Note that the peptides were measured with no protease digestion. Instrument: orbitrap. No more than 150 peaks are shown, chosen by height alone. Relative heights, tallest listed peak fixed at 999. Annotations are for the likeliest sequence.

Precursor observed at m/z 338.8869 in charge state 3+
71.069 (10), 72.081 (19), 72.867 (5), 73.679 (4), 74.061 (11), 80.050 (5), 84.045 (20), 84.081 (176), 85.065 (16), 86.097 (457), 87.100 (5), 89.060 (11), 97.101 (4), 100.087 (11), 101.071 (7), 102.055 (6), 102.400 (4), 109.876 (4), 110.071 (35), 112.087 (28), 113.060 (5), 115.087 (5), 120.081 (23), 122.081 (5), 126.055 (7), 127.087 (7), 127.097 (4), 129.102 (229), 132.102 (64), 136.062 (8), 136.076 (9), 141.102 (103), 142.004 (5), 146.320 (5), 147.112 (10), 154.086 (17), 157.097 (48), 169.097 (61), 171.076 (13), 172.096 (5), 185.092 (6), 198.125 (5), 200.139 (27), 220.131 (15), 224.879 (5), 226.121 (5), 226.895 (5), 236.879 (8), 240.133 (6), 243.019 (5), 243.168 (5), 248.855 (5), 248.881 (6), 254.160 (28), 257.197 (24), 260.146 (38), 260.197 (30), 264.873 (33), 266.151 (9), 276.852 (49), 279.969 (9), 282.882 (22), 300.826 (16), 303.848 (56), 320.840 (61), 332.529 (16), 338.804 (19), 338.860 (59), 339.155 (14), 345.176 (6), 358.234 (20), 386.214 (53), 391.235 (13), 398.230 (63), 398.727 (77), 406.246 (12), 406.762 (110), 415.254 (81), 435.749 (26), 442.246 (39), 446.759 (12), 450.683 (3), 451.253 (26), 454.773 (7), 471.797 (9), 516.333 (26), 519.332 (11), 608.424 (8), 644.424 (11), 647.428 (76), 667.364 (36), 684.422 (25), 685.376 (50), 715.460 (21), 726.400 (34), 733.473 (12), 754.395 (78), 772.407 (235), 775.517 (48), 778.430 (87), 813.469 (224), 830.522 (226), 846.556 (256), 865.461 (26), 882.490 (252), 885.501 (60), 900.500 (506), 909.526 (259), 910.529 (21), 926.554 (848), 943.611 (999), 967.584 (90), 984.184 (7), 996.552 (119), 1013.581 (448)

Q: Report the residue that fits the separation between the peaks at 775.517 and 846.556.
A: For a gap of 71.039, the match is alanine (A), with residue mass 71.037.

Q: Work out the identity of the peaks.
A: y8 at 943.611; imm(L/I) at 86.097; y7 at 846.556; imm(K-NH3) at 84.081; a2 at 141.102; y5 at 647.428; y1 at 132.102; b2 at 169.097; y6 at 775.517; y2 at 260.197; internal KKKM at 516.333; internal PAKKKM at 684.422; y3 at 391.235; y4 at 519.332; b3 at 240.133; y2-NH3 at 243.168; imm(L/I) M+1 at 87.100

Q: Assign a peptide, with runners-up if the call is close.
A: APAKKKMKL
Chance of being right: 99%
Alternative assignments: none in contention

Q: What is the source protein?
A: Paired amphipathic helix protein Sin3b (SIN3B, O75182), residues 280 to 288.